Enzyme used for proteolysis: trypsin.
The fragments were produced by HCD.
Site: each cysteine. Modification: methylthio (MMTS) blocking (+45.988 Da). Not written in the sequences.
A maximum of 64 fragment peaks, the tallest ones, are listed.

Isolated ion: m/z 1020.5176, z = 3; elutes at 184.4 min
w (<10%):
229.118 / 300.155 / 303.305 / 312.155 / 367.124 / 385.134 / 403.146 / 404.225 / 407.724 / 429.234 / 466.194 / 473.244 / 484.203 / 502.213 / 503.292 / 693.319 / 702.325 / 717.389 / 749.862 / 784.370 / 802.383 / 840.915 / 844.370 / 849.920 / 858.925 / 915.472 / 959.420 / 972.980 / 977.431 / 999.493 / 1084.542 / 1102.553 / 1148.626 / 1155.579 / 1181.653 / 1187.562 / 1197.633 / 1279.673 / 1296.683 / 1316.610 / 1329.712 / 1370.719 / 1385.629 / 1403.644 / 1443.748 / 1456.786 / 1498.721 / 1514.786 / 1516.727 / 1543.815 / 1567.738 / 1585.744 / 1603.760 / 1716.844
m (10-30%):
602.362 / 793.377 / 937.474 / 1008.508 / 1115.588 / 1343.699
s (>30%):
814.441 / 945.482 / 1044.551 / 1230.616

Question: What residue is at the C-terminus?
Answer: R, that is, arginine.

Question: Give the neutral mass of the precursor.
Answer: Mass (neutral) 3058.531 Da, computed as (m/z − 1.00728) × 3.

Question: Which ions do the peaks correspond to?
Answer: 229.118 is ID internal | 300.155 is IDA internal | 312.155 is PDV internal | 385.134 is b4-18 | 403.146 is b4 | 404.225 is y3 | 407.724 is y7^2 | 429.234 is SLID internal | 473.244 is y8^2 | 484.203 is b5-18 | 502.213 is b5 | 503.292 is y4 | 602.362 is y5 | 693.319 is b13-18^2 | 702.325 is b13^2 | 717.389 is y6 | 749.862 is b14-18^2 | 793.377 is b15-18^2 | 802.383 is b15^2 | 814.441 is y7 | 849.920 is b16-18^2 | 858.925 is b16^2 | 915.472 is b17^2 | 945.482 is y8 | 959.420 is b9-18 | 972.980 is b18^2 | 977.431 is b9 | 999.493 is b19-18^2 | 1008.508 is b19^2 | 1044.551 is y9 | 1115.588 is y10 | 1148.626 is y21^2 | 1187.562 is b11 | 1230.616 is y11 | 1279.673 is y23^2 | 1316.610 is b12 | 1343.699 is y12 | 1370.719 is y25-18^2 | 1385.629 is b13-18 | 1403.644 is b13 | 1456.786 is y13 | 1498.721 is b14-18 | 1516.727 is b14 | 1543.815 is y14 | 1585.744 is b15-18 | 1603.760 is b15 | 1716.844 is b16

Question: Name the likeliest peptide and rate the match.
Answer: EDGTVFDGRPIESLSLIDAVMPDVVQTR (confidence 99%)